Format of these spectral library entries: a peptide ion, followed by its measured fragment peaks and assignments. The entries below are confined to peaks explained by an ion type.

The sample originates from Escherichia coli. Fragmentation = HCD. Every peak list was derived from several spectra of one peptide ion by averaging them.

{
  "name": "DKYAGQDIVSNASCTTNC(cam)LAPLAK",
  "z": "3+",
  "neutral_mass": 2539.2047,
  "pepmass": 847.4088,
  "mz": [101.071, 129.102, 130.086, 136.076, 147.113, 200.139, 201.123, 218.150, 226.118, 331.233, 428.286, 478.230, 499.324, 772.435, 778.336, 886.475, 891.418, 990.487],
  "intensity": [18, 68, 15, 74, 22, 17, 31, 32, 22, 11, 100, 10, 27, 12, 21, 12, 14, 12],
  "ann": ["immonium Q", "y1-H2O", "y1-NH3", "immonium Y", "y1", "y2-H2O", "y2-NH3", "y2", "b2-H2O", "y3", "y4", "b4", "y5", "y7", "b7", "y8", "b8", "b9"]
}
Assignment confidence: almost certain, 99%